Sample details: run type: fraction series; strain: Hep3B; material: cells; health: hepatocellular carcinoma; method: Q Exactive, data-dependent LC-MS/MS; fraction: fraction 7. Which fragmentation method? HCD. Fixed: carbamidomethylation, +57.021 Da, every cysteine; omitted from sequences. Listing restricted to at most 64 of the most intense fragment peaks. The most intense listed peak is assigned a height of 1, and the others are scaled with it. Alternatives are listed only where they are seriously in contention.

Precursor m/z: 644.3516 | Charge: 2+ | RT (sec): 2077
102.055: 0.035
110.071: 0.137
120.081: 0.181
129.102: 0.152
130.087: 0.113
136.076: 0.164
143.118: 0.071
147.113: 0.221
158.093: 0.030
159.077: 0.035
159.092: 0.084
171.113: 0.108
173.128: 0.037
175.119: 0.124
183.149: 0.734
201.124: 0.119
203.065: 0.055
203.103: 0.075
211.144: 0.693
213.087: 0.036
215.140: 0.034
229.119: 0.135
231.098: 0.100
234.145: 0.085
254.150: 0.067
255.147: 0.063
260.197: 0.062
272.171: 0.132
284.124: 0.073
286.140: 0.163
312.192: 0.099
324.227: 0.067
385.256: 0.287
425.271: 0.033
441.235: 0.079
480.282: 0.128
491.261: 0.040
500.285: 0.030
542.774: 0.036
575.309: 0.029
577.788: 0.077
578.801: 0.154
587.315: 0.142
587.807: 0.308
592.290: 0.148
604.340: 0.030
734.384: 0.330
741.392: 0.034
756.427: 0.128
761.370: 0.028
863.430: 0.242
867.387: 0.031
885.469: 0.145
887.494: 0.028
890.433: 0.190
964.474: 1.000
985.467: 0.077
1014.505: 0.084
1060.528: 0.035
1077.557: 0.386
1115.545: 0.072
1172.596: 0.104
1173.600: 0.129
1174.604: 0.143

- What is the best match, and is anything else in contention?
  LPITEFSDIPR, probability 99%

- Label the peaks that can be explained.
  - 102.055: immonium E
- 120.081: immonium F
- 158.093: y1-17
- 175.119: y1
- 183.149: a2
- 201.124: int(DI-28)
- 203.065: int(SD)
- 203.103: int(TE-28)
- 211.144: b2
- 213.087: int(TE-18)
- 215.140: int(IT)
- 229.119: int(DI)
- 231.098: int(TE)
- 255.147: y2-17
- 272.171: y2
- 312.192: int(PIT)
- 324.227: b3
- 385.256: y3
- 425.271: b4
- 441.235: int(PITE)
- 500.285: y4
- 578.801: y10-18(2+)
- 587.315: y5
- 587.807: y10(2+)
- 734.384: y6
- 863.430: y7
- 964.474: y8
- 1060.528: y9-17
- 1077.557: y9
- 1174.604: y10